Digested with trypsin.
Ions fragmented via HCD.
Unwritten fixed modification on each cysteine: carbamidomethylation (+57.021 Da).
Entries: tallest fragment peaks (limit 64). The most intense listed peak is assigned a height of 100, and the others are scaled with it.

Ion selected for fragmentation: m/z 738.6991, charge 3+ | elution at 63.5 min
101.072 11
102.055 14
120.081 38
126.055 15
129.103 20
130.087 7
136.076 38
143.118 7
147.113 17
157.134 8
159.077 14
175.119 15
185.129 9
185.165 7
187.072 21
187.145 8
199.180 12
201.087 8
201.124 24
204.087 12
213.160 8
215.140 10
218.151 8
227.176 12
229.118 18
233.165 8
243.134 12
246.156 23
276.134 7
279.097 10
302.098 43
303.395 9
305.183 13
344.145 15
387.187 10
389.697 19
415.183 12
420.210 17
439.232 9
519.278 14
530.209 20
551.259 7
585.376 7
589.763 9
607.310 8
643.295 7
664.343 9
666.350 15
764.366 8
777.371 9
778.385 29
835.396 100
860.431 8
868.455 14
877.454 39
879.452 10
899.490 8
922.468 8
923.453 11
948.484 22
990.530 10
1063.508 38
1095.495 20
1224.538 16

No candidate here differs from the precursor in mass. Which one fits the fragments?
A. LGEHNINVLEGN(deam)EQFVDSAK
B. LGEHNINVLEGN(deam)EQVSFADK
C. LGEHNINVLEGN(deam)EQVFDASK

LGEHNINVLEGN(deam)EQFVDSAK, option A. A count of matched b and y ions gives 17 for A, 13 for B and 15 for C.

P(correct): 95%
Annotation: EGN(deam) internal at 302.098 | b8 at 877.454 | immonium F at 120.081 | b7 at 778.385 | y2-NH3 at 201.124 | y10 at 1095.495 | y1-H2O at 129.103 | b7^2 at 389.697 | y1 at 147.113 | y4 at 420.210 | y11 at 1224.538 | y6 at 666.350 | y5 at 519.278 | immonium E at 102.055 | y3 at 305.183 | LEGN(deam) internal at 415.183 | immonium Q at 101.072 | y8 at 923.453 | b9 at 990.530 | b8^2 at 439.232 | b6 at 664.343 | y7-NH3 at 777.371 | y2 at 218.151 | b8-NH3 at 860.431 | y1-NH3 at 130.087 | a2 at 143.118 | b5 at 551.259 | b5^2 at 276.134